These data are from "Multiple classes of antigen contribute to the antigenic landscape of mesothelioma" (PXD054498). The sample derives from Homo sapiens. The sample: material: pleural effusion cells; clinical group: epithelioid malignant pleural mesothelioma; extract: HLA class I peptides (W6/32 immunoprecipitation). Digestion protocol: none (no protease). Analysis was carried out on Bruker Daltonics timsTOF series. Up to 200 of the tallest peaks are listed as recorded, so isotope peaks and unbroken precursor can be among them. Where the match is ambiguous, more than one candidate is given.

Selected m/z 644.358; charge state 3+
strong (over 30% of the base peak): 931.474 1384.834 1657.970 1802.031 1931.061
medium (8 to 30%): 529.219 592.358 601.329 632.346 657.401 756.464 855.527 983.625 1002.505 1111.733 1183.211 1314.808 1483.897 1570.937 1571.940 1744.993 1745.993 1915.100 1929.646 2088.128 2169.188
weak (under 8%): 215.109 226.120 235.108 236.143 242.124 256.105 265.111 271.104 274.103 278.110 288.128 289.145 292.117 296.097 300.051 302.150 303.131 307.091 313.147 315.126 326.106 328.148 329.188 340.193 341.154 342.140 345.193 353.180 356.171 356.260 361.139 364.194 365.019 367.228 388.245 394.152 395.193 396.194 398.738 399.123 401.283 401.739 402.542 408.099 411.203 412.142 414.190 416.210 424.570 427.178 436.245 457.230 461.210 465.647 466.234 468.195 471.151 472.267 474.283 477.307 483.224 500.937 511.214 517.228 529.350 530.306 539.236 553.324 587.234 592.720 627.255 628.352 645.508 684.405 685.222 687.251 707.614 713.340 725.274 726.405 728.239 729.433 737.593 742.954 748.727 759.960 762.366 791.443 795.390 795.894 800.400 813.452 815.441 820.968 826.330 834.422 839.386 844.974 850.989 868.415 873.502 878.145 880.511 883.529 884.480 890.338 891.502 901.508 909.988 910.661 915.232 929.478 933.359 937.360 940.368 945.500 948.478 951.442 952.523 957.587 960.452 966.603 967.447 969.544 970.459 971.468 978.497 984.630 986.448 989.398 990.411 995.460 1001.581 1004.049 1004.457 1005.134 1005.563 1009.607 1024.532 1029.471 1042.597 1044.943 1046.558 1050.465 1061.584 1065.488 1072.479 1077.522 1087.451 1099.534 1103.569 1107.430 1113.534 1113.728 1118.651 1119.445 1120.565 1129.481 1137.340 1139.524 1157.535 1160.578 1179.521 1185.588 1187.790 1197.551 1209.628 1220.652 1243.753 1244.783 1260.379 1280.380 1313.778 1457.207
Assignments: y3 +LRL = 401.283 | y4 +Q = 529.350 | y5 +Q = 657.401 | y6 +V = 756.464 | y7 +V = 855.527 | y8 +K = 983.625 | y9 +K = 1111.733 | y11 +AM = 1313.778 | y12 +A = 1384.834 | y13 +V = 1483.897 | y14 +S = 1570.937 | y15 +S = 1657.970 | y15 3+ = 553.324 | y16 +S = 1744.993 | y17 +G = 1802.031 | y17 2+ = 901.508 | b3 +(ac)-SGS = 274.103 | b4 +S = 361.139 | y8-NH3 = 966.603 | y12-NH3 2+ = 684.405 | y15-NH3 2+ = 820.968 | b6-H2O = 529.219 | b16-H2O 2+ = 813.452 | b17-H2O 2+ = 891.502 | prec = 1931.061 | internal-KKV = 356.260 | y8 iso1 = 984.630 | y14 iso1 = 1571.940 | y16 iso1 = 1745.993
Proposed sequence: (ac)-SGSSSVAAMKKVVQQLRL (confidence 99%)
Mods: acetylation on the N-terminus
Calculated mass: 1930.0670 Da
Intensity explained: 46%
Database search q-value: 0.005
Source protein: Guanine nucleotide-binding protein G(I)/G(S)/G(O) subunit gamma-5 (GNG5, P63218)
Protein's organism: Homo sapiens
Observed mass: 1930.052 Da
Order not shown by the fragments: A8-M9, L16-L18